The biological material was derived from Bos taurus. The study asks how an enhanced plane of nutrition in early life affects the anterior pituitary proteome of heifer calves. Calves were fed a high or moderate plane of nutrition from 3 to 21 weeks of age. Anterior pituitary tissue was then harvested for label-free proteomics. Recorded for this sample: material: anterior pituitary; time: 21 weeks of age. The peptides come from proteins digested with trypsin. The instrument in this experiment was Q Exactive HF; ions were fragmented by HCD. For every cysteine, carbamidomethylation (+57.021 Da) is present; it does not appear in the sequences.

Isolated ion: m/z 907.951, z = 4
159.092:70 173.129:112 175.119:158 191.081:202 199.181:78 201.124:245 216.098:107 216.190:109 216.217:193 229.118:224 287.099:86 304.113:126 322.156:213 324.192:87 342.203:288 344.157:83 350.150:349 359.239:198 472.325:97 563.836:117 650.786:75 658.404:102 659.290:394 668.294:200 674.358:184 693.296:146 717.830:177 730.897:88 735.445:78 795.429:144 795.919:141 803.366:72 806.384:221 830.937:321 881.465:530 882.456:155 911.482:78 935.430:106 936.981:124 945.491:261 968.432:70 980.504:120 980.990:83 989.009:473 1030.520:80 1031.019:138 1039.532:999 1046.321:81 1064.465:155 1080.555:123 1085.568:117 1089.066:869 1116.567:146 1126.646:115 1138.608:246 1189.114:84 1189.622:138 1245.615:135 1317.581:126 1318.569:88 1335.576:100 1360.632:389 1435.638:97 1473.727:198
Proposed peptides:
1. YWSQQIEESTTVVTSQTAEIGAAEMTLTELRR | near certain
Molecular formula: C155H250N42O56S; Calculated monoisotopic mass: 3627.7727 Da; Explained intensity: 59%; Cleavages seen: 17 of 31; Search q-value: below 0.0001; Precursor neutral mass: 3627.775 Da; Order not fixed by the main ion series: Y1-W2, S3-Q5, S9-T10, G21-R31
Assigned peaks:
- 159.092: imm W
- 173.129: internal TV-CO
- 175.119: y1
- 201.124: internal TV
- 216.098: internal SQ
- 322.156: a2
- 344.157: internal SQQ
- 350.150: b2
- 674.358: y12^2
- 693.296: b5
- 730.897: y13^2
- 795.429: y14^2
- 806.384: b6
- 830.937: y15^2
- 881.465: y16^2
- 935.430: b7
- 936.981: y17-NH3^2
- 945.491: y17^2
- 980.504: y18-NH3^2
- 989.009: y18^2
- 1030.520: y19-H2O^2
- 1031.019: y19-NH3^2
- 1039.532: y19^2
- 1064.465: b8
- 1080.555: y20-NH3^2
- 1089.066: y20^2
- 1138.608: y21^2
- 1189.114: y22^2
- 1189.622: y22^2 iso1
- 1335.576: b11-H2O
- 1435.638: b12-NH3